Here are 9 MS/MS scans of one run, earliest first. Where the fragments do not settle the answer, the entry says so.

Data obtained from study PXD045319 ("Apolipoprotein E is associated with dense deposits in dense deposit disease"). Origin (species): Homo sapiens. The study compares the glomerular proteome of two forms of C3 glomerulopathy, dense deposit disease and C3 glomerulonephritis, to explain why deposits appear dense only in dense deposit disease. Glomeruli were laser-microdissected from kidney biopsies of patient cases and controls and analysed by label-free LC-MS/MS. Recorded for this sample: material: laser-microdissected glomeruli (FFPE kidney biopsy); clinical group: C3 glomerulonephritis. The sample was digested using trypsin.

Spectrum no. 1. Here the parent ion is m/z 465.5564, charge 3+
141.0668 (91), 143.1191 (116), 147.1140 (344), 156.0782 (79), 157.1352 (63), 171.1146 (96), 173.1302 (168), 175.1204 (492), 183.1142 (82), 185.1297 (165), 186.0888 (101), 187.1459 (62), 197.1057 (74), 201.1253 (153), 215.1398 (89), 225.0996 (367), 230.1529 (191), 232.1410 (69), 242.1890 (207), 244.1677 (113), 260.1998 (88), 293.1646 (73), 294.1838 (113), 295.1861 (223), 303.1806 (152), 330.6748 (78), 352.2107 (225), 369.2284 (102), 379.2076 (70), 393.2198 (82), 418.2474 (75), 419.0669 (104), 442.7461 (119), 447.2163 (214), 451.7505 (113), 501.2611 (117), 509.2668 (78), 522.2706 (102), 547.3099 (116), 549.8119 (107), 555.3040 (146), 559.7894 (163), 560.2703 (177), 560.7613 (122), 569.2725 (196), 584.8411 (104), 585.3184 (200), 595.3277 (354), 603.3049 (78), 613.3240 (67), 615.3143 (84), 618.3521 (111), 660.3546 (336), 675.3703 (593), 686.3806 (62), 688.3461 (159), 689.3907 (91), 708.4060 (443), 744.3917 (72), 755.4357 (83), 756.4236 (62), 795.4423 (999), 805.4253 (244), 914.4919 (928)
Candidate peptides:
1) FETDFTVHKDR (likely, 70%)
Peak labels: 175.1204 y1, 559.7894 y9^2, 555.3040 y4, 442.7461 y7-H2O^2, 451.7505 y7^2, 615.3143 y10-H2O^2, 755.4357 y6, 509.2668 y8^2, 418.2474 y3

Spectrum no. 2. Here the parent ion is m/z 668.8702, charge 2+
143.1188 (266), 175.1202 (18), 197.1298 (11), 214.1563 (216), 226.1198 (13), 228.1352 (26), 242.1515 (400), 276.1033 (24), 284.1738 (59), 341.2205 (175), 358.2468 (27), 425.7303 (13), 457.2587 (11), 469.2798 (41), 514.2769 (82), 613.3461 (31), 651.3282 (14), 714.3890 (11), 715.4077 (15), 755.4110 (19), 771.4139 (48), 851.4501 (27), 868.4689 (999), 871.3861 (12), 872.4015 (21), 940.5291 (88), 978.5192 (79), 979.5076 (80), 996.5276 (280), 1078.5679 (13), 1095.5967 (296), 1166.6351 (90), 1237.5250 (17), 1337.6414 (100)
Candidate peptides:
1) [+57.0215]-IAVQPGTVGPQGR (probable, 85%)
Error: -0.0 ppm
Share of listed intensity explained: 89%
Peak labels: 868.4689 y9, 242.1515 b2, 1095.5967 y11, 996.5276 y10, 143.1188 a1, 214.1563 a2, 341.2205 b3, 1166.6351 y12, 514.2769 y5, 979.5076 y10-NH3, 978.5192 y10-H2O, 771.4139 y8, 469.2798 b4, 613.3461 y6, 851.4501 y9-NH3, 228.1352 VQ internal, 175.1202 y1, 226.1198 QP internal, 1078.5679 y11-NH3, 425.7303 y9-H2O^2, 714.3890 y7, 457.2587 y4

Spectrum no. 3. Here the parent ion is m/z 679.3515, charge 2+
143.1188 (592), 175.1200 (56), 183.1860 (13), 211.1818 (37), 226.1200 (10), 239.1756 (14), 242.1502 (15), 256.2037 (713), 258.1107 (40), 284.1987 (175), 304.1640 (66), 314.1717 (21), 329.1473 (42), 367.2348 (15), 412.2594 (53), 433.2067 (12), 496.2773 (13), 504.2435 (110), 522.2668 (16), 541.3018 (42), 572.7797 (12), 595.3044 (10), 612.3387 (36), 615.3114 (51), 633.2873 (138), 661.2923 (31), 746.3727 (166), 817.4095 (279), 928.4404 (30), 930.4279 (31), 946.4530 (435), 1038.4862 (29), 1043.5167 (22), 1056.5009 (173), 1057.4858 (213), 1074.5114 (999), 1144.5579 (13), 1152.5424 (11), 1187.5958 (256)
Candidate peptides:
1) [+57.0215]-LLQEALEAEER (likely, 65%)
Peak labels: 1074.5114 y9, 256.2037 a2, 143.1188 a1, 946.4530 y8, 817.4095 y7, 1187.5958 y10, 1057.4858 y9-NH3, 284.1987 b2, 1056.5009 y9-H2O, 746.3727 y6, 633.2873 y5, 504.2435 y4, 304.1640 y2, 175.1200 y1, 412.2594 b3, 329.1473 QEA internal, 541.3018 b4, 258.1107 QE internal, 612.3387 b5, 928.4404 y8-H2O, 314.1717 EAL internal, 242.1502 LQ internal, 433.2067 y3

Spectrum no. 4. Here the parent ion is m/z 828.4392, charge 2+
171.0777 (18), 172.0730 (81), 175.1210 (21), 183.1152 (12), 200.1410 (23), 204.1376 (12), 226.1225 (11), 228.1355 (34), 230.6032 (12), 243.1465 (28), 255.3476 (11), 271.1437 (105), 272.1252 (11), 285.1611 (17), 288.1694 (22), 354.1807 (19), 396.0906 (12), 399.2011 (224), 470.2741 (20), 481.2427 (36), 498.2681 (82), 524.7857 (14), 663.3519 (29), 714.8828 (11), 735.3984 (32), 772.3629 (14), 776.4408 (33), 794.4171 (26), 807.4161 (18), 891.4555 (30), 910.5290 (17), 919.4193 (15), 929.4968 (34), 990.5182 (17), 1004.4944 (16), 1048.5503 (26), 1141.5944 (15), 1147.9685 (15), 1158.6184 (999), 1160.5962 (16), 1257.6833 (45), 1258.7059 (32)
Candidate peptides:
1) [+57.0215]-GGVQVPAVDISSSLGGR (likely, 70%)
Peak labels: 1158.6184 y12, 399.2011 b4, 271.1437 b3, 498.2681 b5, 172.0730 b2, 1257.6833 y13, 481.2427 b5-NH3, 228.1355 VQ internal, 776.4408 y8, 891.4555 y9, 663.3519 y7, 243.1465 a3, 200.1410 VQ-CO internal, 175.1210 y1, 470.2741 a5, 990.5182 y10, 1141.5944 y12-NH3

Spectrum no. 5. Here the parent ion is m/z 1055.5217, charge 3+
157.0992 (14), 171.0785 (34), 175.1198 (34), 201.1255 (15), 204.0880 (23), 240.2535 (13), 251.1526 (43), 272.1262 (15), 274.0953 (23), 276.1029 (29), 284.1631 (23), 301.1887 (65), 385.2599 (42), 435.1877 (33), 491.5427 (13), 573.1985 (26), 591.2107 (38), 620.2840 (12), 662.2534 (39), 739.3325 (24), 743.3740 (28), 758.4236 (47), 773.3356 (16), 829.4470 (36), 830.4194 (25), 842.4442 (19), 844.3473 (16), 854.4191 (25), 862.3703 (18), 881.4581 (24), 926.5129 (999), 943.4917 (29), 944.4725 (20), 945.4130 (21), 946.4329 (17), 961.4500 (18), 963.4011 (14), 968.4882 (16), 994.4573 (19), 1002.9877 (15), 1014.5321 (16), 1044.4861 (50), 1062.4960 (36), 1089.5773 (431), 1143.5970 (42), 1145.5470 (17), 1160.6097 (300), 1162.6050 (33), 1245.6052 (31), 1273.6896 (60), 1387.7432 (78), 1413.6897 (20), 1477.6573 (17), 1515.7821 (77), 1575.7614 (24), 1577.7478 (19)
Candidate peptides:
1) ASN[+0.9840]GMEASITVTVTGTQGANLAYPAGSTQPIR (likely, 80%)
Peak labels: 926.5129 y9, 1089.5773 y10, 1160.6097 y11, 1387.7432 y13, 1515.7821 y15, 1273.6896 y12, 1044.4861 b11-H2O, 758.4236 y7, 385.2599 y3, 1143.5970 y11-NH3, 662.2534 b7, 591.2107 b6, 829.4470 y8, 1062.4960 b11, 175.1198 y1, 943.4917 y19-NH3^2, 573.1985 b6-H2O, 945.4130 b10-H2O, 862.3703 b9, 844.3473 b9-H2O, 201.1255 SI internal, 963.4011 b10

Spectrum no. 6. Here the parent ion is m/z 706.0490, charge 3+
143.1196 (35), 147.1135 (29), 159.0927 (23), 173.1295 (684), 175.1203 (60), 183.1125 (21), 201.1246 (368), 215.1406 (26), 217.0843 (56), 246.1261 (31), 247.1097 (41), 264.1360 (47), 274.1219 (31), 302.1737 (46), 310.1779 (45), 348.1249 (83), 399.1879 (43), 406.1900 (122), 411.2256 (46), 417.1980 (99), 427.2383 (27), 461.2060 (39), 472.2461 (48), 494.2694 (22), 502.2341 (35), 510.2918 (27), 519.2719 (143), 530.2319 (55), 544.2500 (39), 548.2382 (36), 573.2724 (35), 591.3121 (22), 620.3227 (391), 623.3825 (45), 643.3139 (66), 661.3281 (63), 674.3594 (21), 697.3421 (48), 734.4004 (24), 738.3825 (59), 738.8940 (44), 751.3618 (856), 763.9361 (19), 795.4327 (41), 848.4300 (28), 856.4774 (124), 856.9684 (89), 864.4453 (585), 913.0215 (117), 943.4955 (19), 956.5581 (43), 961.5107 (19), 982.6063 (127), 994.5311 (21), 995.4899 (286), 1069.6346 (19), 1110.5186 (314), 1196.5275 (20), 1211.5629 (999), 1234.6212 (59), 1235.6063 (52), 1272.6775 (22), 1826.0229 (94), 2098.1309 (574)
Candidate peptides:
1) QYINAIK[+14.0157]DYELQLVTYK (unlikely, 35%)
2) QYINAIKD[+14.0157]YELQLVTYK (unlikely, 5%)
Peak labels under the best match: 856.4774 y14^2, 913.0215 y15^2, 738.3825 b12-H2O^2, 1234.6212 b10-H2O, 1235.6063 b10-NH3, 472.2461 b8-NH3^2, 264.1360 a2, 411.2256 y3, 623.3825 y5, 310.1779 y2, 795.4327 b13-NH3^2, 502.2341 b4-NH3, 573.2724 b5-NH3, 274.1219 b2-H2O, 147.1135 y1, 510.2918 y4, 734.4004 y6-NH3, 674.3594 b11-H2O^2, 994.5311 y16^2, 943.4955 b8-NH3, 763.9361 y12^2

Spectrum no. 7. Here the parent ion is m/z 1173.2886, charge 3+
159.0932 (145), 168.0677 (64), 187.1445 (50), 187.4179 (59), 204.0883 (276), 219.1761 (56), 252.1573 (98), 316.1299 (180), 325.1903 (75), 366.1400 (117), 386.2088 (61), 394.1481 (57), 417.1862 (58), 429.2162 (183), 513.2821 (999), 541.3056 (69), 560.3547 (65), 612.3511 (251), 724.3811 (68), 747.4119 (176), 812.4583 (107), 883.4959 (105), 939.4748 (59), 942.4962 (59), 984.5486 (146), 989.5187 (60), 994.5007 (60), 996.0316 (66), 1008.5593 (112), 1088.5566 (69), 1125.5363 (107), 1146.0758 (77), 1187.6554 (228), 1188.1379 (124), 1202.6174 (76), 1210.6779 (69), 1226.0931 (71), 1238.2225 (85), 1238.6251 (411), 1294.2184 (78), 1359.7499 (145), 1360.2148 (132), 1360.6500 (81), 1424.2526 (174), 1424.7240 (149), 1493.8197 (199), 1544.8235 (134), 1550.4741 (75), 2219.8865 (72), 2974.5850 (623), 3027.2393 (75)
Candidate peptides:
1) MSHLK[+27.9949]VGSAADIPINISETDLSLLTATVVPPSGR (unlikely, 35%)
Peak labels: 513.2821 y5, 1238.6251 b12, 612.3511 y6, 984.5486 y10, 1360.2148 y27-H2O^2, 812.4583 y8, 1125.5363 b11, 883.4959 y9, 1146.0758 b22-NH3^2, 1202.6174 b23-NH3^2, 325.1903 PIN internal, 724.3811 b6, 939.4748 b9

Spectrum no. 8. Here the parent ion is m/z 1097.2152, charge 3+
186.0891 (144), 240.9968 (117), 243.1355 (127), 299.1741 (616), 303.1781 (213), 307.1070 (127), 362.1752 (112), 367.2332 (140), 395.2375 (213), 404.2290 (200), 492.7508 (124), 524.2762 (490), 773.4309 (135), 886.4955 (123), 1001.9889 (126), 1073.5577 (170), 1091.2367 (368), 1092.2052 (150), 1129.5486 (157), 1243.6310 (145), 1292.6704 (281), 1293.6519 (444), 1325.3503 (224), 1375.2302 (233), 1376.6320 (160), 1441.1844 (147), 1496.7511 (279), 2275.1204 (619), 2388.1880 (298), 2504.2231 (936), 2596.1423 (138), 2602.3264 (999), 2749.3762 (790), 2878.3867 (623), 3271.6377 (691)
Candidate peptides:
1) QGLLEFVDITATNHTNEIQ[+0.9840]DYLQQLTGAR (possible, 40%)
2) QGLLEFVDITATNHTN[+0.9840]EIQDYLQQLTGAR (unlikely, 25%)
3) QGLLEFVDITATN[+0.9840]HTNEIQDYLQQLTGAR (unlikely, 20%)
Peak labels under the best match: 2602.3264 y23, 2749.3762 y24, 2878.3867 y25, 2275.1204 y20, 299.1741 b3, 524.2762 b5-NH3, 1293.6519 y11, 1091.2367 prec-H2O^3, 2388.1880 y21, 395.2375 b4-NH3, 303.1781 y3, 404.2290 y4, 1129.5486 y20-NH3^2, 186.0891 b2, 773.4309 y7, 243.1355 LE internal, 362.1752 FVD internal

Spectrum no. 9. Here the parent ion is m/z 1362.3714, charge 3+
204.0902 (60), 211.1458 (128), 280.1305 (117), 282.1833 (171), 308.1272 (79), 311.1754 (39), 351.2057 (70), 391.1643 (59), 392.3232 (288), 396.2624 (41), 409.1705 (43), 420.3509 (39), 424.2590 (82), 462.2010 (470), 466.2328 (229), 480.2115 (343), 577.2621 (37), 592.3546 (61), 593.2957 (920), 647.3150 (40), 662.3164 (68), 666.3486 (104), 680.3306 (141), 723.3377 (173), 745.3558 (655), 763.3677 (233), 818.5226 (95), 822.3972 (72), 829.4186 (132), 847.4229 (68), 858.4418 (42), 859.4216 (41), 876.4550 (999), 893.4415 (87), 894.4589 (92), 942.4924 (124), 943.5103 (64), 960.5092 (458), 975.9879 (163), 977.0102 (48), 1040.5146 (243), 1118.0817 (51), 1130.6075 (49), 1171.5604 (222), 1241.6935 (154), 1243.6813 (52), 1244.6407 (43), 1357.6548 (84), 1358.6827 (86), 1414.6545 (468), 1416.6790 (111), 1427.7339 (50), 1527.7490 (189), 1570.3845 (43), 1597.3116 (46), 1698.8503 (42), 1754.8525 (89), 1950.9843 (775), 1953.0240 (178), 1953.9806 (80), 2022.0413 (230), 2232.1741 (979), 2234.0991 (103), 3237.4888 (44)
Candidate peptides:
1) [+57.0215]-SYTAISTIPETVGYSLLPLAPVGGIIGWMFAVEQDGFK (likely, 75%)
Peak labels: 876.4550 b8-H2O, 2232.1741 b21, 593.2957 b5, 1950.9843 b18, 462.2010 b4-H2O, 1414.6545 y12, 480.2115 b4, 1040.5146 y9, 763.3677 b7-H2O, 2022.0413 y19, 466.2328 y4, 1171.5604 y10, 1527.7490 y13, 723.3377 y6, 282.1833 PLA internal, 975.9879 y18^2, 680.3306 b6, 211.1458 IP internal, 280.1305 a2, 894.4589 b8, 1754.8525 y16, 893.4415 y8, 1357.6548 y11, 424.2590 PVGGI internal, 308.1272 b2, 822.3972 y7, 351.2057 y3, 662.3164 b6-H2O, 391.1643 b3-H2O, 409.1705 b3, 311.1754 PVGG internal, 577.2621 y5-NH3